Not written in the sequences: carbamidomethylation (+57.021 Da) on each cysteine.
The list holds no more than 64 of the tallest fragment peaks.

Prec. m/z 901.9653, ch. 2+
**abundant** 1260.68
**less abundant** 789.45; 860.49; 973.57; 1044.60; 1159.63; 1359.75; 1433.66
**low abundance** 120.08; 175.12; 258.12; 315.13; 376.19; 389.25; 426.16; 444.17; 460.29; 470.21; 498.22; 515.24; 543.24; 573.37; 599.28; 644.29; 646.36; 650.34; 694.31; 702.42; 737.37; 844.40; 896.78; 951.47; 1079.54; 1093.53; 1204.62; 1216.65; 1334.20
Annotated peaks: 175.12 [y1+], 315.13 [b4+], 389.25 [y3+], 426.16 [b5-H2O+], 444.17 [b5+], 460.29 [y4+], 515.24 [a6+], 543.24 [b6+], 573.37 [y5+], 644.29 [b7+], 702.42 [y6+], 789.45 [y7+], 860.49 [y8+], 973.57 [y9+], 1044.60 [y10+], 1159.63 [y11+], 1260.68 [y12+], 1359.75 [y13+]
Top candidate: GAADEVTDALASELATLR
How sure: 0.99
Precursor mass error: +5.7 ppm
Explained intensity: 81%
Bonds covered: 13 of 17
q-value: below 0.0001
Organism: Toxoplasma gondii

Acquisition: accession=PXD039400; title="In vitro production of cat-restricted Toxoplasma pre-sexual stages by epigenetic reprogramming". Species listed for the study: Homo sapiens and Toxoplasma gondii RH. The digestion used trypsin. Recorded on Q Exactive HF.